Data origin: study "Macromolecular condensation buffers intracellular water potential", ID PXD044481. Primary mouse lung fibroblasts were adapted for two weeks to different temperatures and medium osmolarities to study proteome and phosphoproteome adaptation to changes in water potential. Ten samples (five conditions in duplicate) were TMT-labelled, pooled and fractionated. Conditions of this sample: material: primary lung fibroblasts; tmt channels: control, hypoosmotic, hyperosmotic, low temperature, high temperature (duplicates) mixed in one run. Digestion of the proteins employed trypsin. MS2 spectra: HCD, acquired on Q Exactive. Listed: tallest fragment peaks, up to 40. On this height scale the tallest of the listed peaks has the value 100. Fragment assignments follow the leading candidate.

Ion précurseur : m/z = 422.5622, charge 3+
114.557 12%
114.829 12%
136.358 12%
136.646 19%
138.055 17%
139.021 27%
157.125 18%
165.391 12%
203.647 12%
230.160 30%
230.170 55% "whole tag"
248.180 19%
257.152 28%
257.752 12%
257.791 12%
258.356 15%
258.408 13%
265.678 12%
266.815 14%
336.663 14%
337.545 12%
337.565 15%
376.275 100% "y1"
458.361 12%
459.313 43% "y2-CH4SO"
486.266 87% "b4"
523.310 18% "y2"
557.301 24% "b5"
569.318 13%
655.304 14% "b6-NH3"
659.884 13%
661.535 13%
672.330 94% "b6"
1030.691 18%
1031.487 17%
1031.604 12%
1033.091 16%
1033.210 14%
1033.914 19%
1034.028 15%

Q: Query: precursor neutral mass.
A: The neutral mass is 1264.665 Da, from (m/z − 1.00728) × 3.

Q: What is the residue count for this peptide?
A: The peptide has 9 residues.

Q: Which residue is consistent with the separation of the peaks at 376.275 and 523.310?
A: The residue mass of methionine (M) with oxidation is 147.035, which matches the gap of 147.035.

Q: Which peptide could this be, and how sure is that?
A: RLTDADAM[+15.9949]K[+229.1629] (very strong, 99%)

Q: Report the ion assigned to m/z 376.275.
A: m/z 376.275 corresponds to y1, i.e. the last residue (K), charge 1+.

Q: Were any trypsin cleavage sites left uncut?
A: Missed after R1; count 1.